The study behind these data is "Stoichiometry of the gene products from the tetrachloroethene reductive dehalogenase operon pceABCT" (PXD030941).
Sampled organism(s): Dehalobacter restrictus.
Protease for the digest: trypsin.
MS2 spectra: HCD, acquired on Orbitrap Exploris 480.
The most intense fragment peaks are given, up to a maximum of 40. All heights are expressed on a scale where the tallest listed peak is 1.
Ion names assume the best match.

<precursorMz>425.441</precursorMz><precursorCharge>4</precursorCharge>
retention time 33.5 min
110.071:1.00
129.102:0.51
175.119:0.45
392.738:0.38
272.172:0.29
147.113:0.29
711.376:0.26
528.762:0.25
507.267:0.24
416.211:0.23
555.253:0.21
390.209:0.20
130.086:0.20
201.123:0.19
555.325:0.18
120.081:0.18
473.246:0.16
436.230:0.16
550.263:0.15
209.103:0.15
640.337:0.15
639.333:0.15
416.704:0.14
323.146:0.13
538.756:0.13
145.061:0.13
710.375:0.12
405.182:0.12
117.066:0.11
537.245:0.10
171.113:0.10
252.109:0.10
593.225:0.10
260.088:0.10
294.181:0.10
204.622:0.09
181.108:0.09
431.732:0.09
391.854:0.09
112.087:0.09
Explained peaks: 175.119: y1, 390.209: y3, 537.245: y4, 145.061: b2, 260.088: b3, 473.246: y4-CH4SO, 117.066: a2, 110.071: imm. H, 112.087: imm. R-NH3
Leading candidate: SGDLGNHHAC(+57.02)IM(+15.99)SQR (70%)
Observed mass: 1697.735 Da